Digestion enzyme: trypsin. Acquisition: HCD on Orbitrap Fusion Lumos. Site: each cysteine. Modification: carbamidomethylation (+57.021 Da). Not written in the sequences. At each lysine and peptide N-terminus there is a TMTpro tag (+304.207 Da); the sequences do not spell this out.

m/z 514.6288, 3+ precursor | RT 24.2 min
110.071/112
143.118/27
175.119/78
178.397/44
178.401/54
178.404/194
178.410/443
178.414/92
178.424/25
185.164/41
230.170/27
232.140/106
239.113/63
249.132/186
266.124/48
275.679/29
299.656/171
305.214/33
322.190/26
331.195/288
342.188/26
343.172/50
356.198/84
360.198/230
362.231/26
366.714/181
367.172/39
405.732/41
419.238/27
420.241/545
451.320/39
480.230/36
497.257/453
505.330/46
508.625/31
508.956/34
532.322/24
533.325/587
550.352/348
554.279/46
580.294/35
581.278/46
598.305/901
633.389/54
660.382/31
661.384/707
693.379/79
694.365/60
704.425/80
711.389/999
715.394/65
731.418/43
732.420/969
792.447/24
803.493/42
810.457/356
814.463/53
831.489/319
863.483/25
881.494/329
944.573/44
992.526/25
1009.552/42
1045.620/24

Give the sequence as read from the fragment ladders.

Given a precursor m/z of 514.6288 and a charge of 3+, the neutral mass equals 1540.865 Da.

y-ion series, C-terminus onward, starting at 19.018 (water plus a proton):
y1 175.119: +156.101 = R
y2 232.140: +57.021 = G
y3 360.198: +128.058 = Q
y4 497.257: +137.059 = H
y5 598.305: +101.048 = T
y6 711.389: +113.084 = L/I
y7 810.457: +99.068 = V
y8 881.494: +71.037 = A
y9 1009.552: +128.058 = Q
End of the y ladder to MH+: 532.32 = a gap that could be D + L/I, or E + V, or M + P, after taking off the terminal +304.21

b ions read from the N-terminal end; the starting point is a proton (1.007):
b1 420.241: +419.234 = D with the terminal +304.21
b2 533.325: +113.084 = L/I
b3 661.384: +128.059 = Q
b4 732.420: +71.036 = A
b5 831.489: +99.069 = V
b6 944.573: +113.084 = L/I
b7 1045.620: +101.047 = T

The matched peptide reads DLQAVLTHQGR and has a calculated mass of 1540.865 Da. The steps do not tell L from I, so the letters chosen there are not shown by the ladders.

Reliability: confident
Matched peaks: 711.389: y(6); 732.420: b(4); 598.305: y(5); 661.384: b(3); 533.325: b(2); 420.241: b(1); 497.257: y(4); 810.457: y(7); 881.494: y(8); 831.489: b(5); 360.198: y(3); 249.132: y(4)++; 299.656: y(5)++; 110.071: imm(H); 232.140: y(2); 356.198: y(6)++; 704.425: a(4); 693.379: y(6)-H2O; 175.119: y(1); 715.394: b(4)-NH3; 239.113: int TH; 694.365: y(6)-NH3; 633.389: a(3); 814.463: b(5)-NH3; 343.172: y(3)-NH3; 266.124: int HQ; 505.330: a(2); 581.278: y(5)-NH3; 944.573: b(6); 803.493: a(5); 1009.552: y(9); 405.732: y(7)++; 367.172: int THQ; 480.230: y(4)-NH3; 580.294: y(5)-H2O; 508.956: p-NH3+++; 305.214: cleaved tag; 508.625: p-H2O+++; 342.188: y(3)-H2O; 992.526: y(9)-NH3; 863.483: y(8)-H2O; 1045.620: b(7); 792.447: y(7)-H2O